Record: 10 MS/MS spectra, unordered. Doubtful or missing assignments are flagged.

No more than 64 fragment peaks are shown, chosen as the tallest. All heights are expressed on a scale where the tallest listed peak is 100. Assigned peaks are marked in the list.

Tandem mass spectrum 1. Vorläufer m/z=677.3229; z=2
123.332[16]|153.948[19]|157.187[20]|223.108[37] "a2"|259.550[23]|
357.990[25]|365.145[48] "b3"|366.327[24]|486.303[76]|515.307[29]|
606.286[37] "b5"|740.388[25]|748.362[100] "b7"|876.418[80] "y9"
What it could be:
1) SYNLQAASDSAAR: probable, 90%
PTMs: none | Mass error: -0.6 ppm | Observed mass: 1352.631 Da | Order not shown by the fragments: S1-N3, S8-R13

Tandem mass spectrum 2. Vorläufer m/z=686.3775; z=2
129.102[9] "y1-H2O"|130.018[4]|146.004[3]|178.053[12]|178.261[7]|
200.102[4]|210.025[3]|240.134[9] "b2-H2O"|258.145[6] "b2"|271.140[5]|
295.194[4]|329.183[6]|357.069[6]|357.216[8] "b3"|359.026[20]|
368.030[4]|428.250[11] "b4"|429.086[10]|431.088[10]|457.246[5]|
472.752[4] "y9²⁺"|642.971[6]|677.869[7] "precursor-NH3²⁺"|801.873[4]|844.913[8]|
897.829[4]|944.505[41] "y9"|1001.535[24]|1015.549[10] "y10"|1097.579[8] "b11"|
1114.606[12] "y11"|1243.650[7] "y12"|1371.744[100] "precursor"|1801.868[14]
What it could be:
1) KEVAPTTGEAIQK: probable, 90%
PTMs: none | Mass error: -0.1 ppm | Observed mass: 1370.740 Da | Order not shown by the fragments: P5-I11, Q12-K13

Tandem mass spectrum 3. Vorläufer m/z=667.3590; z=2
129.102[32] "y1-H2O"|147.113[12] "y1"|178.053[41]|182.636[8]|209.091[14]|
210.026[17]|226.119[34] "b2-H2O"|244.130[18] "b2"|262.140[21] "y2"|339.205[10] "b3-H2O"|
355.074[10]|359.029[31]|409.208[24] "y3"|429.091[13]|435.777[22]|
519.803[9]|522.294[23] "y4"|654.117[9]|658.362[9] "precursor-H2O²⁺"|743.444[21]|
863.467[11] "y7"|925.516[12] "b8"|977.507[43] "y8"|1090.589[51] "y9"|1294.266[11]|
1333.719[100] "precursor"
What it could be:
1) DKLNNQVLFDK: confident, 99%
PTMs: none | Mass error: -0.2 ppm | Observed mass: 1332.703 Da | Order not shown by the fragments: D1-K2, N5-V7

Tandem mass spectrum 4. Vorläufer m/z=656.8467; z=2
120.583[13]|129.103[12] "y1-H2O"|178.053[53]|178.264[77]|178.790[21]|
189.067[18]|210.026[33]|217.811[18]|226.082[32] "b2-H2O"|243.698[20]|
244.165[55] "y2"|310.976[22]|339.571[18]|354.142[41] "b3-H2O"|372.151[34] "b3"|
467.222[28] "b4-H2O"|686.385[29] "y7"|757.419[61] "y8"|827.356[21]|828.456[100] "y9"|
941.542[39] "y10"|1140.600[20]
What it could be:
1) ENQLAASNGLAPK: probable, 90%
PTMs: none | Mass error: +0.4 ppm | Observed mass: 1311.679 Da | Order not shown by the fragments: E1-Q3, S7-A11, P12-K13

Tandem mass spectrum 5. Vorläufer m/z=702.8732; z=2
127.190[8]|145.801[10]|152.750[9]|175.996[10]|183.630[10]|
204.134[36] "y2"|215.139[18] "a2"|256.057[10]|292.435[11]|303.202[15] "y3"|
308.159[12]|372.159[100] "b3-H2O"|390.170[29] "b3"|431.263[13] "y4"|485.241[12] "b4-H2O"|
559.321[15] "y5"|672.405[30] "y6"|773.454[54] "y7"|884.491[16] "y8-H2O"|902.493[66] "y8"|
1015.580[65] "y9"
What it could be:
1) ELM[Oxidation]LETLQQVGK: confident, 99%
PTMs: oxidation on M3 | Mass error: -0.8 ppm | Observed mass: 1403.732 Da | Order not shown by the fragments: E1-M3, G11-K12

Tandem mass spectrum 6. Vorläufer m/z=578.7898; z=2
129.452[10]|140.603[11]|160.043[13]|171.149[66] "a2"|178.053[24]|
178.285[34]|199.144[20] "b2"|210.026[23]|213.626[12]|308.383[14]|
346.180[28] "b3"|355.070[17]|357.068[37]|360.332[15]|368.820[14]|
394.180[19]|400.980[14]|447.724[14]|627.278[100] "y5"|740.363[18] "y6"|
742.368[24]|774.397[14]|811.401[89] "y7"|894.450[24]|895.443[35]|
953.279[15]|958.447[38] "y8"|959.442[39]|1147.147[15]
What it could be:
1) VVM[Oxidation]ALGEYMK: probable, 90%
PTMs: oxidation on M3 | Mass error: -1.5 ppm | Observed mass: 1155.565 Da | Order not shown by the fragments: G6-K10

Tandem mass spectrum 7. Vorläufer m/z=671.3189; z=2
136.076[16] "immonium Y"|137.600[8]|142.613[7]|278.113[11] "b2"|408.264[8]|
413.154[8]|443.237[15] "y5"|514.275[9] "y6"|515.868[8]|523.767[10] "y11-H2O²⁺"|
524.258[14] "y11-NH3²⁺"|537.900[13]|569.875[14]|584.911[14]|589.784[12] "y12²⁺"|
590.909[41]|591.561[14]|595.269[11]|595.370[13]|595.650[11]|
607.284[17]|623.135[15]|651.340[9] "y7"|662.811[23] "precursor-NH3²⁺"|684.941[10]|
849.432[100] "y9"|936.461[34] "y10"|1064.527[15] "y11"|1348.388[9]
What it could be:
1) YNQSPTHAGGGPR: confident, 99%
PTMs: none | Mass error: +0.8 ppm | Observed mass: 1340.623 Da | Order not shown by the fragments: P5-T6, G9-R13

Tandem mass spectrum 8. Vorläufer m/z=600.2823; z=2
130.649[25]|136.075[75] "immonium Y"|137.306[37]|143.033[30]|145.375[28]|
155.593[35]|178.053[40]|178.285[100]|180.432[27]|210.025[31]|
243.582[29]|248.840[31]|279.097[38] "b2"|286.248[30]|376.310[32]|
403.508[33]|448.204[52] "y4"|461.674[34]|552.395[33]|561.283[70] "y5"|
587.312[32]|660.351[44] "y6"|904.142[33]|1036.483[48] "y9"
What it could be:
1) YDNFVIGDEK: confident, 99%
PTMs: none | Mass error: -0.5 ppm | Observed mass: 1198.550 Da | Order not shown by the fragments: N3-F4, G7-K10

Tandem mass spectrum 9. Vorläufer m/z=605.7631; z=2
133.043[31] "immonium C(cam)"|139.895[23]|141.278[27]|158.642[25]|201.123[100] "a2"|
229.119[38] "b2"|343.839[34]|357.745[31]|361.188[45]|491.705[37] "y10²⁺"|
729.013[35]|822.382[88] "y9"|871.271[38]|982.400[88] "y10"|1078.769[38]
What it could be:
1) DIC[Carbamidomethyl]GC[Carbamidomethyl]AATGTGK: possible, 60%
Observed mass: 1209.512 Da

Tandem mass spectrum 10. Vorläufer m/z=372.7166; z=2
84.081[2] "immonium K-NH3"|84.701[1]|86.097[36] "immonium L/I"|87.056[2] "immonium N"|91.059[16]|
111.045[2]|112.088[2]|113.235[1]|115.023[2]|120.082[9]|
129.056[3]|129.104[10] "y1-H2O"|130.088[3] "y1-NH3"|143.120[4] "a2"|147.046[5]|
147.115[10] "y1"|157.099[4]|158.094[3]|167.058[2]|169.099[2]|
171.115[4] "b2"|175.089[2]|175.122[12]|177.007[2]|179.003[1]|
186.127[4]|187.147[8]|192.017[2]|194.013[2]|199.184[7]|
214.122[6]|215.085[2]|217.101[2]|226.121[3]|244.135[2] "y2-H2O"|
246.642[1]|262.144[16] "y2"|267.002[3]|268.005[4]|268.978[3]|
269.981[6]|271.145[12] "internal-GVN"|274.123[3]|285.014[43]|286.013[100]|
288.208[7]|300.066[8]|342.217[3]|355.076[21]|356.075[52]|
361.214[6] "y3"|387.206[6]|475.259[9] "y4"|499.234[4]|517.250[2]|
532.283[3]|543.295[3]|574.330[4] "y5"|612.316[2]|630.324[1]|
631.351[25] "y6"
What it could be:
1) LGVNVDK: confident, 99%
PTMs: none | Mass error: +1.2 ppm | Observed mass: 743.419 Da | Order not shown by the fragments: none

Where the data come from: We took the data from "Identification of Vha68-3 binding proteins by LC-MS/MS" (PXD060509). Taxonomy: Drosophila melanogaster. Protein digestion was performed with trypsin. Acquired on Orbitrap Fusion Lumos. These are deconvoluted peaks, so an ion of higher charge, the precursor included, can appear at its 1+ m/z.